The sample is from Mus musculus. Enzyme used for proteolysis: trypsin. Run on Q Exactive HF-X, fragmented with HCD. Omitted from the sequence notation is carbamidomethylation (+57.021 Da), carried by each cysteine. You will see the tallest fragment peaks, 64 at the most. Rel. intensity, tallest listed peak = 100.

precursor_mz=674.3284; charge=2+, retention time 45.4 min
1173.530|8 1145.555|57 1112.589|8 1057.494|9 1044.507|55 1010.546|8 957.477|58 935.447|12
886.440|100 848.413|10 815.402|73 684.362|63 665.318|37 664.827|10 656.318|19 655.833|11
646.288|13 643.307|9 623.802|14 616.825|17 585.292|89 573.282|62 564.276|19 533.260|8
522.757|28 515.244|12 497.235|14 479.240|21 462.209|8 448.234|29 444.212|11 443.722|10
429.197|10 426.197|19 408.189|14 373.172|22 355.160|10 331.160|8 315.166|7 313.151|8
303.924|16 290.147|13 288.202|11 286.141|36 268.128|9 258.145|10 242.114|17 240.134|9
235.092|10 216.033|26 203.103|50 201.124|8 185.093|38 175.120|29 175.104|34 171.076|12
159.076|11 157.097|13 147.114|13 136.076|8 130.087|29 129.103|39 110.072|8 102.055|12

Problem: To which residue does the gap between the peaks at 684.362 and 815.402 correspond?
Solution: Delta = 131.040; match: methionine (M) (residue mass 131.040).

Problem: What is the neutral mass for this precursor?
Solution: Computed: 1346.642 Da. Method: (m/z − 1.00728) × 2.

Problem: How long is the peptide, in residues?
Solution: A total of 12 residues.

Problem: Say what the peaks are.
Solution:
886.440: y(7)
585.292: y(4)
815.402: y(6)
684.362: y(5)
573.282: y(10)^2
957.477: y(8)
1145.555: y(10)
1044.507: y(9)
203.103: b(2)
185.093: b(2)-18
665.318: p-18^2
286.141: b(3)-18
448.234: y(3)
175.120: y(1)
522.757: y(9)^2
373.172: b(4)-18
479.240: y(8)^2
564.276: y(10)-18^2
623.802: y(11)^2
646.288: b(7)-18
515.244: b(6)-18
444.212: b(5)-18
288.202: y(2)
159.076: internal SA
443.722: y(7)^2
533.260: b(6)
110.072: Imm-H
331.160: internal TSAA
1173.530: b(11)

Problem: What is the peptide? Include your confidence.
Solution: TTTSAAMVHCLR [confident, 99%]

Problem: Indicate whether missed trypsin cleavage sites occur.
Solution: Zero.

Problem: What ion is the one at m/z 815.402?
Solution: Peak at m/z 815.402, assigned y(6): the last 6 residues (MVHCLR), charge 1+.

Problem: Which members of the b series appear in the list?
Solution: b2, b6 and b11.